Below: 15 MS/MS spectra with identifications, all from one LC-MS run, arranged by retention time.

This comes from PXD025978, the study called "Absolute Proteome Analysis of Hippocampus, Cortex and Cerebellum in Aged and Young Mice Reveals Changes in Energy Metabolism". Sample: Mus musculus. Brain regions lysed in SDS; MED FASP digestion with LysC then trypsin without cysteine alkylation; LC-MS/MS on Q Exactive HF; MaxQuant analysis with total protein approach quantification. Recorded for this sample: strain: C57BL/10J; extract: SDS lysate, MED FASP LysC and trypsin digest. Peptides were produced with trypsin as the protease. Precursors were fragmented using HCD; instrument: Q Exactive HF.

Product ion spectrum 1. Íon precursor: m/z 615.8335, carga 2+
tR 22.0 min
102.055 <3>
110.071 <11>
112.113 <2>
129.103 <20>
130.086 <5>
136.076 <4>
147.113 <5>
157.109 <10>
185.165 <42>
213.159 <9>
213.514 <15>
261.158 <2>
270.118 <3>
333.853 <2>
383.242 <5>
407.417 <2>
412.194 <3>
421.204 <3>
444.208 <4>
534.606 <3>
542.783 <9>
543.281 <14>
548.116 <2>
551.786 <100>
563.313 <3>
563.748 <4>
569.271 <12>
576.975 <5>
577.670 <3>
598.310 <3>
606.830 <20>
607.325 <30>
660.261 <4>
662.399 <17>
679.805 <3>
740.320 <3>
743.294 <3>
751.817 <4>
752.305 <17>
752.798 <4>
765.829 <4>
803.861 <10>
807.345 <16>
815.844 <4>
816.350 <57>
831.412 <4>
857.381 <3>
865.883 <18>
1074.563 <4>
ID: RPAEDYVPRK
How sure: highly likely
Next best: nothing close
Neutral mass: 1229.652 Da
Assignments: 102.055 -> imm(E), 129.103 -> y1-H2O, 130.086 -> y1-NH3, 136.076 -> imm(Y), 147.113 -> y1, 383.242 -> y3-NH3, 542.783 -> b9 2+, 569.271 -> b5, 606.830 -> parent-H2O 2+, 607.325 -> parent-NH3 2+, 662.399 -> y5, 831.412 -> b7, 1074.563 -> y9

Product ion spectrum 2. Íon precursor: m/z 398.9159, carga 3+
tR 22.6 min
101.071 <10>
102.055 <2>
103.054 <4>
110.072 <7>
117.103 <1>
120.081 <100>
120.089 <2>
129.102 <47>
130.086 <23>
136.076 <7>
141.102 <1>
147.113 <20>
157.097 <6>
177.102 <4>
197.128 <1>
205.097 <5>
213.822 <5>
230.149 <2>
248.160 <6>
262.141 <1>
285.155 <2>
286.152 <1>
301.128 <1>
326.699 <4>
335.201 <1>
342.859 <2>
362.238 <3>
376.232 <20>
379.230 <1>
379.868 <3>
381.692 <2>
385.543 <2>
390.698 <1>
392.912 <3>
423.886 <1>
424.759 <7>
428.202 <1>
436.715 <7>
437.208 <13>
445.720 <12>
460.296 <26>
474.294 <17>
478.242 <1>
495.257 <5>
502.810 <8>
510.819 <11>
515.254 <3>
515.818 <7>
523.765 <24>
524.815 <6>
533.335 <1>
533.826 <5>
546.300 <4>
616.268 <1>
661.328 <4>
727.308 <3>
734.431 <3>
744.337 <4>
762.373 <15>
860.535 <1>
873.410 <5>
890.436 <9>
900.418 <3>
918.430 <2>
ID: RPIREVPVTK
How sure: almost certain
Next best: nothing close
Source protein: Inositol polyphosphate 5-phosphatase OCRL (Ocrl, Q6NVF0)
Position in protein: 691-700
Neutral mass: 1193.726 Da
Assignments: 102.055 -> imm(E), 129.102 -> y1-H2O, 130.086 -> y1-NH3, 147.113 -> y1, 230.149 -> y2-H2O, 248.160 -> y2, 326.699 -> b5 2+, 376.232 -> b6 2+, 392.912 -> parent-H2O 3+, 424.759 -> b7 2+, 474.294 -> b8 2+, 524.815 -> b9 2+, 734.431 -> b6-NH3
Further peaks fit a co-eluting peptide: FGVQTDRQDK, 3+, precursor 398.54. Ions: 205.097 -> b2, 262.141 -> y2, 546.300 -> y4, 661.328 -> y5, 762.373 -> y6, 890.436 -> y7

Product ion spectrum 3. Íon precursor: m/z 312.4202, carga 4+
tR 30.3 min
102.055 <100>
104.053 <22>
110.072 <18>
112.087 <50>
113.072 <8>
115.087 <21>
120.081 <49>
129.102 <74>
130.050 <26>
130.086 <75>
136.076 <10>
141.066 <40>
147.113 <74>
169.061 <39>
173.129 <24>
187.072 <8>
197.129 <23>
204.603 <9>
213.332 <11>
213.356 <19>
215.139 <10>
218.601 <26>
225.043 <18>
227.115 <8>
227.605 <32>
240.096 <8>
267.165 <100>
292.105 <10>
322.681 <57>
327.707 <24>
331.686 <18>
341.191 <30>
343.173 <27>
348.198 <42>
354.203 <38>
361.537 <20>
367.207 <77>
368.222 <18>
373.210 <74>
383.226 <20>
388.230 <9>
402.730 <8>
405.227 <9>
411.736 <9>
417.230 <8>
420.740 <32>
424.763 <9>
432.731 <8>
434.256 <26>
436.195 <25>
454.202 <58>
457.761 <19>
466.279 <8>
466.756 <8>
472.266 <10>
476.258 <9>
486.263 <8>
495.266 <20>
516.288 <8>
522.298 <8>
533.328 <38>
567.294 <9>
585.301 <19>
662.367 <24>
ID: EGERLEVRMK
How sure: almost certain
Next best: nothing close
Source protein: Cytoplasmic FMR1-interacting protein 2 (Cyfip2, Q5SQX6)
Position in protein: 1038-1047
Neutral mass: 1245.652 Da
Assignments: 102.055 -> a1, 104.053 -> imm(M), 112.087 -> imm(R-NH3), 129.102 -> y1-H2O, 130.086 -> y1-NH3, 147.113 -> y1, 169.061 -> b2-H2O, 187.072 -> b2, 227.605 -> b4-H2O 2+, 267.165 -> y4 2+, 322.681 -> y5-H2O 2+, 331.686 -> y5 2+, 343.173 -> internal GER, 354.203 -> y8 3+, 373.210 -> y9 3+, 388.230 -> y6 2+, 417.230 -> y3-NH3, 434.256 -> y3, 454.202 -> b4-H2O, 466.279 -> y7 2+, 476.258 -> b8-H2O 2+, 533.328 -> y4, 567.294 -> b5-H2O, 585.301 -> b5, 662.367 -> y5

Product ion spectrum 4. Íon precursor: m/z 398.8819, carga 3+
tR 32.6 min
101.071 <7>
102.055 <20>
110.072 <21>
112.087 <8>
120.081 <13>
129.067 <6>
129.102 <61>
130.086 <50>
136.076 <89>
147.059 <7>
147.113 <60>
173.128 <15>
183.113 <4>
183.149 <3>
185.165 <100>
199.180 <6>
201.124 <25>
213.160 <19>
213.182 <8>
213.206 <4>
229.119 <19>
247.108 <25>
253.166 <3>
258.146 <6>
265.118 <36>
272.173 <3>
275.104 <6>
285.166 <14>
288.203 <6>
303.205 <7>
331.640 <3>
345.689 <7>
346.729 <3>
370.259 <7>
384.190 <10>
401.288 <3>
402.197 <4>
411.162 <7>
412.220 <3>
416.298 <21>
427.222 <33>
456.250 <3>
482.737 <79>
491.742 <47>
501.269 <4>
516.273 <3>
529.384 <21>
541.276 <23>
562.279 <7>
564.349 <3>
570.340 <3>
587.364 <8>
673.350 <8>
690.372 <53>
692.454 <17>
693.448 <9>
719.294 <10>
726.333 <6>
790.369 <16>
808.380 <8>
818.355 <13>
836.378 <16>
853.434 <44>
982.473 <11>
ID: LVEYCQRGVK
How sure: almost certain
Next best: nothing close
Source protein: Cytosolic 10-formyltetrahydrofolate dehydrogenase (Aldh1l1, Q8R0Y6)
Position in protein: 758-767
Neutral mass: 1193.624 Da
Assignments: 101.071 -> imm(Q), 102.055 -> imm(E), 112.087 -> imm(R-NH3), 129.102 -> y1-H2O, 130.086 -> y1-NH3, 136.076 -> imm(Y), 147.113 -> y1, 185.165 -> a2, 201.124 -> internal VE-CO, 213.160 -> b2, 229.119 -> internal VE, 285.166 -> internal QR, 303.205 -> y3, 345.689 -> y6 2+, 427.222 -> y7 2+, 482.737 -> y8-H2O 2+, 491.742 -> y8 2+, 541.276 -> y9 2+, 570.340 -> y5-NH3, 587.364 -> y5, 673.350 -> y6-NH3, 690.372 -> y6, 853.434 -> y7, 982.473 -> y8
Further peaks fit a co-eluting peptide: KGDTVYILRK, 3+, precursor 398.24. Ions: 402.197 -> b4, 416.298 -> y3, 501.269 -> b5, 529.384 -> y4

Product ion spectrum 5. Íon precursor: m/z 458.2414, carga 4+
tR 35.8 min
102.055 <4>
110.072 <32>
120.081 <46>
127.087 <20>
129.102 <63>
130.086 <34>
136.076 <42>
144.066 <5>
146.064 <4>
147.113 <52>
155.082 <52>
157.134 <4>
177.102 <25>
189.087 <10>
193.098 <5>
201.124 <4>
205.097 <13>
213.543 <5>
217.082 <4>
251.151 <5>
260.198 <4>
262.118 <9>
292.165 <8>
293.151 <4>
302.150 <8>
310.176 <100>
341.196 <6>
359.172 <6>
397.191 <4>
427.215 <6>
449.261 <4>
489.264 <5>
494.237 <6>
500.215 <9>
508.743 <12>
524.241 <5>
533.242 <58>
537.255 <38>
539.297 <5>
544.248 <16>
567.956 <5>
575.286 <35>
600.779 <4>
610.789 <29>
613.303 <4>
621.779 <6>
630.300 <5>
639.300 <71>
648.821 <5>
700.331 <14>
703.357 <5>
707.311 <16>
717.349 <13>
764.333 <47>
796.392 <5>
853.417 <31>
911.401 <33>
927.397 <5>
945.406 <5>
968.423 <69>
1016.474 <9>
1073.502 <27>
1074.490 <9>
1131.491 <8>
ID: GRRYTLTEGDFHHLK
How sure: highly likely
Next best: nothing close
Source protein: Voltage-dependent calcium channel beta subunit-associated regulatory protein (Cbarp, Q66L44)
Position in protein: 146-160
Neutral mass: 1828.936 Da
Assignments: 102.055 -> imm(E), 110.072 -> imm(H), 120.081 -> imm(F), 129.102 -> y1-H2O, 130.086 -> y1-NH3, 136.076 -> imm(Y), 147.113 -> y1, 260.198 -> y2, 341.196 -> y5 2+, 427.215 -> y7 2+, 489.264 -> b8 2+, 575.286 -> b10 2+, 648.821 -> b11 2+, 717.349 -> b12 2+

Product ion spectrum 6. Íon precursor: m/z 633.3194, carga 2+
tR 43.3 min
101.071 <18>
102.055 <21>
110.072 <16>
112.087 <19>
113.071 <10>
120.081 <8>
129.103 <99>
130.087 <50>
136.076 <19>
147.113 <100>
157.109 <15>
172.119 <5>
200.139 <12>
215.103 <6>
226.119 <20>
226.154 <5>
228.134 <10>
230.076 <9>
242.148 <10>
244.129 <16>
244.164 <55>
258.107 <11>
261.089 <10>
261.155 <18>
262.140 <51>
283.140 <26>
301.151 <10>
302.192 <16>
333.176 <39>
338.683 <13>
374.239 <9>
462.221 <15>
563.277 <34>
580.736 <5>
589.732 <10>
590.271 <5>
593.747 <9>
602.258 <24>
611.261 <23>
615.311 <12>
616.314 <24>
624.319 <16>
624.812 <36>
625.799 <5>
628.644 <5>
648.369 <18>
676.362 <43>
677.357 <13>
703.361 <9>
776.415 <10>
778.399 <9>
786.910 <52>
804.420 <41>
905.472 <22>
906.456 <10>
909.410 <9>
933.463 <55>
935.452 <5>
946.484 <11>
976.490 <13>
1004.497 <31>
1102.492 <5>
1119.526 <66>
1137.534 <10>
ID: RAGFMLQEADK
How sure: almost certain
Next best: nothing close
Source protein: Plastin-1 (Pls1, Q3V0K9)
Position in protein: 335-345
Neutral mass: 1264.624 Da
Assignments: 101.071 -> imm(Q), 102.055 -> imm(E), 112.087 -> imm(R-NH3), 120.081 -> imm(F), 129.103 -> y1-H2O, 130.087 -> y1-NH3, 147.113 -> y1, 242.148 -> internal LQ, 244.129 -> y2-H2O, 258.107 -> internal QE, 262.140 -> y2, 333.176 -> y3, 338.683 -> b6 2+, 462.221 -> y4, 563.277 -> b5, 624.319 -> parent-H2O 2+, 624.812 -> parent-NH3 2+, 648.369 -> a6, 676.362 -> b6, 703.361 -> y6, 804.420 -> b7, 905.472 -> a8, 933.463 -> b8, 1004.497 -> b9, 1102.492 -> b10-NH3, 1119.526 -> b10

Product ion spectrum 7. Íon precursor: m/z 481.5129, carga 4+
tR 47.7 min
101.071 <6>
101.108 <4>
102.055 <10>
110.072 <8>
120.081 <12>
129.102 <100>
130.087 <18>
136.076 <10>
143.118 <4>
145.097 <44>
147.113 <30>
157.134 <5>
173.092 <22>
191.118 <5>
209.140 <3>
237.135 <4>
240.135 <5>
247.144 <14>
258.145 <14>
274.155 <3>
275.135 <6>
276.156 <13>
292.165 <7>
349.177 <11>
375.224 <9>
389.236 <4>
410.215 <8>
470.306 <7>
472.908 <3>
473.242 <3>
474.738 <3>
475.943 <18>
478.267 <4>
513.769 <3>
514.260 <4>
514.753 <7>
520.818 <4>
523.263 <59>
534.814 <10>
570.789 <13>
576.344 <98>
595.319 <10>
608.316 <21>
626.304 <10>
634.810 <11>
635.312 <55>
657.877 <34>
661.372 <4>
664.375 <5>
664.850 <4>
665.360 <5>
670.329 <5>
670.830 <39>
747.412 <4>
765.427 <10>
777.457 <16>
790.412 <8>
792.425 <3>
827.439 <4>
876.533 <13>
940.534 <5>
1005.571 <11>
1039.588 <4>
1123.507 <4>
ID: HVLSGTLGIPEHTYRSR
How sure: highly likely
Next best: nothing close
Source protein: Thy-1 membrane glycoprotein (Thy1, P01831)
Position in protein: 62-78
Neutral mass: 1922.022 Da
Assignments: 102.055 -> imm(E), 110.072 -> imm(H), 136.076 -> imm(Y), 209.140 -> a2, 237.135 -> b2, 349.177 -> y8 3+, 410.215 -> y6 2+, 474.738 -> y7 2+, 514.260 -> y8-H2O 2+, 514.753 -> y8-NH3 2+, 523.263 -> y8 2+, 595.319 -> b6, 608.316 -> y10 2+, 747.412 -> b8-H2O, 765.427 -> b8

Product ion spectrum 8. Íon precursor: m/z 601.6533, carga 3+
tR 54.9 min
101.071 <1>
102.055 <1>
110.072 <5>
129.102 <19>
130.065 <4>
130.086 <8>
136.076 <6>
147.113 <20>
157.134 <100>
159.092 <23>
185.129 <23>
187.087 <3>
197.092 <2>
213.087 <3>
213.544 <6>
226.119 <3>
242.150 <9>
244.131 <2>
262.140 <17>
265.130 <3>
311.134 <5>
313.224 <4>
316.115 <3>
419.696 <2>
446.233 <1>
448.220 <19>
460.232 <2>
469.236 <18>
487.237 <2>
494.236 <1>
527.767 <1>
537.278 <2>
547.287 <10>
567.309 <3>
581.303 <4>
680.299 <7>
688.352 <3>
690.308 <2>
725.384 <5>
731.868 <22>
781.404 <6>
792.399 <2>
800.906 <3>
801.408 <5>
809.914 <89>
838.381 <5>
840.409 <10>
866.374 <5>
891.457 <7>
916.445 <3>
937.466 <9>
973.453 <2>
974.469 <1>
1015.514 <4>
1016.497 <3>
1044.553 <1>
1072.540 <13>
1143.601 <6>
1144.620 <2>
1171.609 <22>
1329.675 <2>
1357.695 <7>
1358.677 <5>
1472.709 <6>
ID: AIGVSNQRETTVVWDK
How sure: almost certain
Next best: nothing close
Neutral mass: 1801.938 Da
Assignments: 101.071 -> imm(Q), 102.055 -> imm(E), 129.102 -> y1-H2O, 130.086 -> y1-NH3, 147.113 -> y1, 157.134 -> a2, 159.092 -> imm(W), 185.129 -> b2, 242.150 -> b3, 244.131 -> y2-H2O, 262.140 -> y2, 448.220 -> y3, 547.287 -> y4, 688.352 -> y11 2+, 731.868 -> y12 2+, 781.404 -> y13 2+, 800.906 -> y14-H2O 2+, 801.408 -> y14-NH3 2+, 809.914 -> y14 2+, 1357.695 -> y11-H2O, 1358.677 -> y11-NH3

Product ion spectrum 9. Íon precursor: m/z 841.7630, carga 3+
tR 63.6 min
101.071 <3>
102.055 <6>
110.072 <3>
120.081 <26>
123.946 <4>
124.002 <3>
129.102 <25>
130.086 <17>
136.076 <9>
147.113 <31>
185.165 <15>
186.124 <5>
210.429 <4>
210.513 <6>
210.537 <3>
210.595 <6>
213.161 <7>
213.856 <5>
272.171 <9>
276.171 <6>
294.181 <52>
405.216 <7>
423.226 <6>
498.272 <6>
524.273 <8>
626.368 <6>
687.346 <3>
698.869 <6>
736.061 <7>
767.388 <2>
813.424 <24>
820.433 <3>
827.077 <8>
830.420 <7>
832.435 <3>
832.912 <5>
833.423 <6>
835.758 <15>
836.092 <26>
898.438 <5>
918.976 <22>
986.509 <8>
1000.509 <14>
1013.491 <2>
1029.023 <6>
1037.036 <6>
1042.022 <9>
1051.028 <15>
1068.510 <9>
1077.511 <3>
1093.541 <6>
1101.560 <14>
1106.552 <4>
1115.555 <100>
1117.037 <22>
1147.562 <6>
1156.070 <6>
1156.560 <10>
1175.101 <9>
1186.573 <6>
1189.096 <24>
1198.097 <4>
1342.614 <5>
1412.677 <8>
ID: VLGTPTREQIREMNPNYTEFK
How sure: highly likely
Next best: nothing close
Neutral mass: 2522.267 Da
Assignments: 101.071 -> imm(Q), 102.055 -> imm(E), 120.081 -> imm(F), 129.102 -> y1-H2O, 130.086 -> y1-NH3, 136.076 -> imm(Y), 147.113 -> y1, 185.165 -> a2, 213.161 -> b2, 276.171 -> y2-H2O, 294.181 -> y2, 405.216 -> y3-H2O, 423.226 -> y3, 524.273 -> y4, 626.368 -> b11 2+, 687.346 -> y5, 813.424 -> b14 2+, 835.758 -> parent-H2O 3+, 836.092 -> parent-NH3 3+, 898.438 -> y7, 918.976 -> b16 2+, 1000.509 -> b17 2+, 1042.022 -> b18-H2O 2+, 1051.028 -> b18 2+, 1068.510 -> y17-NH3 2+, 1106.552 -> b19-H2O 2+, 1115.555 -> b19 2+, 1147.562 -> y19-NH3 2+, 1156.070 -> y19 2+, 1189.096 -> b20 2+

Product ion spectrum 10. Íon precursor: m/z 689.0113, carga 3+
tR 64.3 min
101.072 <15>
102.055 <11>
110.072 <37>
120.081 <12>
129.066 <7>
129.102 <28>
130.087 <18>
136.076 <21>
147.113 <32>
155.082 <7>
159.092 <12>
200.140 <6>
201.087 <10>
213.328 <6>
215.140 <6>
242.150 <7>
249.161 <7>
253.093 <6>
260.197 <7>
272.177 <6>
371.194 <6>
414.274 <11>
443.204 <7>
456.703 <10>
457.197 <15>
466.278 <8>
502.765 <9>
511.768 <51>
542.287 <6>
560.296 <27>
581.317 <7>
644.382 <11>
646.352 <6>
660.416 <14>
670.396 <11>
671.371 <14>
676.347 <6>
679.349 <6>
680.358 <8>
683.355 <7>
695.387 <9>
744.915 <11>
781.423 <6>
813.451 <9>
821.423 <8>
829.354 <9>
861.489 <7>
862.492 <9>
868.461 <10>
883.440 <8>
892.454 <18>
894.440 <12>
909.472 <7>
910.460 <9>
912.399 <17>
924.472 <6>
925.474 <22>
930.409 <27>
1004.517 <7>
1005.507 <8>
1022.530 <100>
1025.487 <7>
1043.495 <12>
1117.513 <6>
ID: WLHDYNTLPGSSIDRYK
How sure: almost certain
Next best: nothing close
Source protein: ATP synthase subunit s, mitochondrial (Dmac2l, Q9CRA7)
Position in protein: 70-86
Neutral mass: 2064.012 Da
Assignments: 110.072 -> imm(H), 129.102 -> y1-H2O, 130.087 -> y1-NH3, 136.076 -> imm(Y), 147.113 -> y1, 155.082 -> internal PG, 159.092 -> imm(W), 215.140 -> internal TL, 253.093 -> internal HD, 272.177 -> a2, 456.703 -> b7-H2O 2+, 457.197 -> b7-NH3 2+, 466.278 -> y3, 502.765 -> y9-H2O 2+, 511.768 -> y9 2+, 781.423 -> y6, 868.461 -> y7, 912.399 -> b7-H2O, 925.474 -> y8, 930.409 -> b7, 1004.517 -> y9-H2O, 1005.507 -> y9-NH3, 1022.530 -> y9, 1025.487 -> b8-H2O, 1043.495 -> b8

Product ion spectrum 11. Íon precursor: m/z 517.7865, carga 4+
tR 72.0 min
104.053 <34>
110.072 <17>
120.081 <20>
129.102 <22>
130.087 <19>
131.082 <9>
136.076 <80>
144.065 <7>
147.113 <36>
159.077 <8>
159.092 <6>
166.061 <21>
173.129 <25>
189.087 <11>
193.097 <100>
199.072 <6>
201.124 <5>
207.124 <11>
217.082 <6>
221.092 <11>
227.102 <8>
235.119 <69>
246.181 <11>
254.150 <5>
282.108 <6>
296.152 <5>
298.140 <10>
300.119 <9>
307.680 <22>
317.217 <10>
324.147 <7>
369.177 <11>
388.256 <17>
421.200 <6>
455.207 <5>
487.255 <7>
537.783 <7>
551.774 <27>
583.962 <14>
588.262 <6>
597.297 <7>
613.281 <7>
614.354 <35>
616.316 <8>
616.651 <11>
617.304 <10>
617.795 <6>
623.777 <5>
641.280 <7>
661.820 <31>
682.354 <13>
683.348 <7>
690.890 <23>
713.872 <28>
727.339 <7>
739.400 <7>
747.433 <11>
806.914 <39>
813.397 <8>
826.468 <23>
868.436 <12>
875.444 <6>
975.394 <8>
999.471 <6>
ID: DTTVGTLSQRITNQVHGLK
How sure: highly likely
Next best: nothing close
Source protein: 26S proteasome non-ATPase regulatory subunit 7 (Psmd7, P26516)
Position in protein: 181-199
Neutral mass: 2067.117 Da
Assignments: 110.072 -> imm(H), 129.102 -> y1-H2O, 130.087 -> y1-NH3, 147.113 -> y1, 189.087 -> a2, 199.072 -> b2-H2O, 217.082 -> b2, 300.119 -> b3-H2O, 317.217 -> y3, 690.890 -> y12 2+, 747.433 -> y13 2+, 826.468 -> y15 2+

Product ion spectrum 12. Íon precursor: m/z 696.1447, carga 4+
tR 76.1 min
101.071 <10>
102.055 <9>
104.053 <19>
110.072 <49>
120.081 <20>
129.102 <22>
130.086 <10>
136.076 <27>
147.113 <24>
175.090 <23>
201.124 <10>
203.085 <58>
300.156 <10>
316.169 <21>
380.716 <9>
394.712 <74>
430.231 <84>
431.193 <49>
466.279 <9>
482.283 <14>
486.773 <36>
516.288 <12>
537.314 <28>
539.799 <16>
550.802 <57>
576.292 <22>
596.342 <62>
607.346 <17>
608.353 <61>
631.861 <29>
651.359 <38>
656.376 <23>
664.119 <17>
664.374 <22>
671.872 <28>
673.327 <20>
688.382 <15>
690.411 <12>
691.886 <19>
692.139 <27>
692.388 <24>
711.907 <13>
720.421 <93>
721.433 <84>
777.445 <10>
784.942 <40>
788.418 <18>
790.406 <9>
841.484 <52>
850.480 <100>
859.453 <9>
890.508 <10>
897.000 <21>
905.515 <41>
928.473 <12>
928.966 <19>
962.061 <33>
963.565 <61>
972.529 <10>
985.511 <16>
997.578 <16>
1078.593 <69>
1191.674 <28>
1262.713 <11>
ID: [Acetyl]-AGARPGVHALQLEPPTVVETLRRGSK
How sure: highly likely
Next best: nothing close
Source protein: 1-phosphatidylinositol 4,5-bisphosphate phosphodiesterase beta-3 (Plcb3, P51432)
Position in protein: 2-27
Neutral mass: 2780.550 Da
Assignments: 101.071 -> imm(Q), 102.055 -> imm(E), 110.072 -> imm(H), 129.102 -> y1-H2O, 130.086 -> y1-NH3, 147.113 -> y1, 201.124 -> internal TV, 394.712 -> b8 2+, 430.231 -> b9 2+, 486.773 -> b10 2+, 550.802 -> b11 2+, 607.346 -> b12 2+, 651.359 -> b7, 671.872 -> b13 2+, 691.886 -> parent-NH3 4+, 692.139 -> parent-NH3 4+ iso1, 692.388 -> parent-NH3 4+ iso2, 711.907 -> y13-NH3 2+, 720.421 -> y13 2+, 784.942 -> y14 2+, 788.418 -> b8, 841.484 -> y15 2+, 859.453 -> b9, 897.000 -> y16-NH3 2+, 905.515 -> y16 2+, 962.061 -> y17 2+, 997.578 -> y18 2+

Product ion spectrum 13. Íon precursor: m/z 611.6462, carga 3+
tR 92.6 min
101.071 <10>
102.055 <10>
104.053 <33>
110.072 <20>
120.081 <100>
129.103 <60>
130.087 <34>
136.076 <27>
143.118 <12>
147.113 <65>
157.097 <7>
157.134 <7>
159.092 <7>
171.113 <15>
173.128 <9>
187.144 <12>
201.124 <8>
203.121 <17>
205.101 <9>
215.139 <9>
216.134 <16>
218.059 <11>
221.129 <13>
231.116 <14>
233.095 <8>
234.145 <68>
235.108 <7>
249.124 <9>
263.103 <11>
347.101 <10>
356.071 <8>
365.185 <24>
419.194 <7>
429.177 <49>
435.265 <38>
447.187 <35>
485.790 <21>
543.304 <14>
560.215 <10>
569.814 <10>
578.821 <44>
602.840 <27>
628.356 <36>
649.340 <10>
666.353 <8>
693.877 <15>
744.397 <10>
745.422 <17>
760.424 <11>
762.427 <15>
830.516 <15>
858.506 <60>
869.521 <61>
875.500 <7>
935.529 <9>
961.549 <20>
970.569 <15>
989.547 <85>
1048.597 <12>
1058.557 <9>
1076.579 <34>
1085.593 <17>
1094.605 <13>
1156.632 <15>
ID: [Gln->pyro-Glu]-QSFTMVADTPENLRLK
How sure: almost certain
Next best: nothing close
Source protein: LIM and SH3 domain protein 1 (Lasp1, Q61792)
Position in protein: 60-75
Neutral mass: 1831.917 Da
Assignments: 101.071 -> imm(Q), 102.055 -> imm(E), 104.053 -> imm(M), 120.081 -> imm(F), 129.103 -> y1-H2O, 130.087 -> y1-NH3, 143.118 -> internal VA-CO, 147.113 -> y1, 171.113 -> internal VA, 203.121 -> internal MV-CO, 205.101 -> internal TM-CO, 221.129 -> internal FT-CO, 231.116 -> internal MV, 233.095 -> internal TM, 235.108 -> internal SF, 249.124 -> internal FT, 419.194 -> a4, 429.177 -> b4-H2O, 435.265 -> y7 2+, 447.187 -> b4, 485.790 -> y8 2+, 543.304 -> y9 2+, 560.215 -> b5-H2O, 569.814 -> y10-H2O 2+, 578.821 -> y10 2+, 628.356 -> y11 2+, 693.877 -> y12 2+, 744.397 -> y13 2+, 869.521 -> y7, 970.569 -> y8, 1085.593 -> y9, 1156.632 -> y10

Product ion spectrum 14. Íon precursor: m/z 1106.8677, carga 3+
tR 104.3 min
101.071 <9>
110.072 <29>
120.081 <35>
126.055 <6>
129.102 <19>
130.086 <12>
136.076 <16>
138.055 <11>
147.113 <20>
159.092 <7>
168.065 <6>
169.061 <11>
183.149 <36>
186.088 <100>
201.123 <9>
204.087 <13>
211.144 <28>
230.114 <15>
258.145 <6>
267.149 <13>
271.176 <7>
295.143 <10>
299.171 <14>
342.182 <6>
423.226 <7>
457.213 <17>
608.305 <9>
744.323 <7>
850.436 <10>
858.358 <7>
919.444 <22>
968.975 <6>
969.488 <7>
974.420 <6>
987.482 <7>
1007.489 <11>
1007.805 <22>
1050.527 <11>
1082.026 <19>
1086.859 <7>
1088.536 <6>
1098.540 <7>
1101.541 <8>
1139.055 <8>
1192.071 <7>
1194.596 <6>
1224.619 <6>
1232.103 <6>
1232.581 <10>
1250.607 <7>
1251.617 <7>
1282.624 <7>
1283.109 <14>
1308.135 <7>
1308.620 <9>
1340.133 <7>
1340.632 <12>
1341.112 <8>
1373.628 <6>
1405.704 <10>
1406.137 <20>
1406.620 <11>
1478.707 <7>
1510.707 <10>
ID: ANIPIMDTGENPEVPFPRDM[Oxidation]IDLEANFEK
How sure: highly likely
Next best: nothing close
Source protein: V-type proton ATPase 116 kDa subunit a 1 (Atp6v0a1, Q9Z1G4)
Position in protein: 75-103
Neutral mass: 3317.581 Da
Assignments: 120.081 -> imm(F), 129.102 -> y1-H2O, 130.086 -> y1-NH3, 147.113 -> y1, 169.061 -> b2-NH3, 183.149 -> internal IP-CO, 186.088 -> b2, 211.144 -> internal IP, 258.145 -> y2-H2O, 271.176 -> a3, 299.171 -> b3, 342.182 -> internal PFP, 423.226 -> y3, 457.213 -> internal PIMD, 608.305 -> y5, 850.436 -> y7, 919.444 -> y15 2+, 968.975 -> y16 2+, 1082.026 -> y18 2+, 1139.055 -> y19 2+, 1283.109 -> b23-NH3 2+, 1478.707 -> y12-H2O, 1510.707 -> y26 2+

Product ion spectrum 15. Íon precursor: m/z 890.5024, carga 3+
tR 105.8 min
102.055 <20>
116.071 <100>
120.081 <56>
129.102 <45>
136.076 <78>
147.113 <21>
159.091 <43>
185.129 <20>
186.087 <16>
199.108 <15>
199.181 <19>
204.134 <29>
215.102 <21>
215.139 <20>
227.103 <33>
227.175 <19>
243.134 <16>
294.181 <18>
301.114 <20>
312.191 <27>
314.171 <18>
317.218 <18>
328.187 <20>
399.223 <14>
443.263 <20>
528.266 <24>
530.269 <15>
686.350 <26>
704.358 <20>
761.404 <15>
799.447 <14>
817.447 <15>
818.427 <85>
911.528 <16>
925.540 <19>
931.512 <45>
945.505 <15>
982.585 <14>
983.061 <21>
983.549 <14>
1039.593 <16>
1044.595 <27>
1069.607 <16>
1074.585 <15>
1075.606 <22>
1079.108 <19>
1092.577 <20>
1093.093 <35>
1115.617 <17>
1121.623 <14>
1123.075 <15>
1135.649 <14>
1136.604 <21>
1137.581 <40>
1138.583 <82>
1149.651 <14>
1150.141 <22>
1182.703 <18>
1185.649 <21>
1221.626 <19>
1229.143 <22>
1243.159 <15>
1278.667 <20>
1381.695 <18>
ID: KLPLTTLAQCLVEGSAILGDDTLLGK
How sure: highly likely
Next best: nothing close
Source protein: Rho GTPase-activating protein 44 (Arhgap44, Q5SSM3)
Position in protein: 68-93
Neutral mass: 2668.485 Da
Assignments: 102.055 -> imm(E), 129.102 -> y1-H2O, 147.113 -> y1, 204.134 -> y2, 294.181 -> internal PLT-H2O, 312.191 -> internal PLT, 317.218 -> y3, 399.223 -> internal LVEG, 686.350 -> y14-NH3 2+, 761.404 -> y7, 818.427 -> y8, 931.512 -> y9, 1044.595 -> y10, 1069.607 -> b10, 1182.703 -> b11